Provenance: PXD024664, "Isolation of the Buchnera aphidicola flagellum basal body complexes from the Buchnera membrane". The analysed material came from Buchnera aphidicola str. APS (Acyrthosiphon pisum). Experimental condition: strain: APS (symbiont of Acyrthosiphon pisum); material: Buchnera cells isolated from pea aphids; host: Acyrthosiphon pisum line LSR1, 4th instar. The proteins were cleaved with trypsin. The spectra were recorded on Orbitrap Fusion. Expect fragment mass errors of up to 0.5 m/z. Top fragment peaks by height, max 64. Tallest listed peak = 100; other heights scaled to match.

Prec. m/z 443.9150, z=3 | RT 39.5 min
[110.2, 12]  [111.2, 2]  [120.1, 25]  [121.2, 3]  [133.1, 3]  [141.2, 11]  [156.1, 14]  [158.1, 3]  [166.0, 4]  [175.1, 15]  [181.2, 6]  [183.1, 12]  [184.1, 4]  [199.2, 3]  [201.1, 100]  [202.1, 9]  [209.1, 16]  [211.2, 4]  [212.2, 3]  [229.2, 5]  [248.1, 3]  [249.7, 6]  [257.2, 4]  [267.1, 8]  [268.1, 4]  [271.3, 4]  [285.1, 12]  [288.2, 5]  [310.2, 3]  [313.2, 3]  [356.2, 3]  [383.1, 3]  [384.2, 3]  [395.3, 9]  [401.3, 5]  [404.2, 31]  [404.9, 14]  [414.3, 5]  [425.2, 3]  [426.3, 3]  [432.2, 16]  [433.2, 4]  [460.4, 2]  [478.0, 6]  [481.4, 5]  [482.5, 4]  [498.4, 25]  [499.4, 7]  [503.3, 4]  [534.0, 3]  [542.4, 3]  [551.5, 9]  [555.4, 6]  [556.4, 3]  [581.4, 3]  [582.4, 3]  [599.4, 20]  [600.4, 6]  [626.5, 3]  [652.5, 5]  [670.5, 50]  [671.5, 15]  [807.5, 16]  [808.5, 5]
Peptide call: DIFFHATPLIR
Match confidence: secure, 99%
Modifications: none; Formula: C64H96N16O15; Calculated monoisotopic mass: 1328.7241 Da; Cleavages seen: 9 of 10; Protein match: Dihydrolipoyllysine-residue acetyltransferase component of pyruvate dehydrogenase complex (aceF, P57302); Precursor neutral mass: 1328.723 Da; Order taken from the database: D1-I2
Peak assignments: 175.1 y1 | 288.2 y2 | 401.3 y3 | 498.4 y4 | 599.4 y5 | 670.5 y6 | 807.5 y7 | 404.2 y7++ | 478.0 y8++ | 551.5 y9++ | 229.2 b2 | 158.1 y1-NH3 | 481.4 y4-NH3 | 395.3 y7-H2O++ | 201.1 a2 | 110.2 imm H | 120.1 imm F | 499.4 y4 isotope | 600.4 y5 isotope | 671.5 y6 isotope | 808.5 y7 isotope